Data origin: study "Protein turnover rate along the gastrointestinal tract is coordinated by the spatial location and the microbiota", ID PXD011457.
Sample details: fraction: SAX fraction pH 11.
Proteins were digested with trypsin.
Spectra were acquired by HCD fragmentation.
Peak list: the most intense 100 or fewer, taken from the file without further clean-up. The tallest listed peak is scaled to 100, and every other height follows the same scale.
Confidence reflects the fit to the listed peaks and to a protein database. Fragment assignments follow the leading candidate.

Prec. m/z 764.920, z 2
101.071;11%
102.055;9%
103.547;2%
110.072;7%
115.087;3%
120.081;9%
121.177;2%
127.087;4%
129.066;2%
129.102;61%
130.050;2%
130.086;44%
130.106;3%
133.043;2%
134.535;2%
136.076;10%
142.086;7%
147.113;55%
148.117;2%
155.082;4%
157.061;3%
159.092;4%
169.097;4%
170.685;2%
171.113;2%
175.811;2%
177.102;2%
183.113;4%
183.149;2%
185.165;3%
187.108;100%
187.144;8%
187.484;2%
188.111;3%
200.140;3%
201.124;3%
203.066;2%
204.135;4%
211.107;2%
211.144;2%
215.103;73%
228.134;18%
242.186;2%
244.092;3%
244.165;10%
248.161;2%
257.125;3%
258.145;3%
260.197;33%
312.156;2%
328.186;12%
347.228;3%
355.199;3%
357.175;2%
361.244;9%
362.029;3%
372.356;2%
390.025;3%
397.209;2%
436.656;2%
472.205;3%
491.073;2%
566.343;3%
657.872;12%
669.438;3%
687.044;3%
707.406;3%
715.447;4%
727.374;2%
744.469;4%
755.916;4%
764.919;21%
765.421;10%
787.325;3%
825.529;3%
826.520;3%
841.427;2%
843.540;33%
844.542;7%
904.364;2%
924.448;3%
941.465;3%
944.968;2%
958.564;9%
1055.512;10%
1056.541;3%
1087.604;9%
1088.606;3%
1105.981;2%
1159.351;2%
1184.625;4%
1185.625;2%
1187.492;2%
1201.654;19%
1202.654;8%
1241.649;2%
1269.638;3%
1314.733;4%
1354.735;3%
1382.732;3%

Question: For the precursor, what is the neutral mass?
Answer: That works out to 1527.825 Da: (m/z − 1.00728) × 2.

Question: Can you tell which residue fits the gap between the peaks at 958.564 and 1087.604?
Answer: A gap of 129.040 fits glutamate (E), residue mass 129.043.

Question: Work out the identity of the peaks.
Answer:
ion	m/z
imm. E	102.055
y1-H2O	129.102
y1-NH3	130.086
y1-H2O 13C	130.106
y1	147.113
y1 13C	148.117
a2	187.108
a2 13C	188.111
internal LN-CO	200.140
b2	215.103
internal LN	228.134
y2-H2O	242.186
internal NE	244.092
y2	260.197
b3	328.186
internal LNE	357.175
y3	361.244
internal LNED	472.205
y11(2+)	657.872
y12(2+)	707.406
y6	744.469
prec-H2O(2+)	755.916
prec(2+)	764.919
prec(2+) 13C	765.421
y7-H2O	825.529
y7-NH3	826.520
y7	843.540
y7 13C	844.542
b8-NH3	924.448
b8	941.465
y8	958.564
b9	1055.512
y9	1087.604
y9 13C	1088.606
y10-NH3	1184.625
y10-NH3 13C	1185.625
y10	1201.654
y10 13C	1202.654
a11	1241.649
b11	1269.638
y11	1314.733
a12	1354.735
b12	1382.732

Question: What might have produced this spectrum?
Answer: DVLNEDVRNLTLK - very high

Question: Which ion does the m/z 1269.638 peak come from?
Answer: m/z 1269.638 is assigned as b11, that is, the first 11 residues (DVLNEDVRNLT), charge 1+.

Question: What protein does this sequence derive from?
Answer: Rho-associated protein kinase 2 (Rock2, P70336), residues 783 to 795.

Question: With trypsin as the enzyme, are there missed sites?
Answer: 1, namely after R8.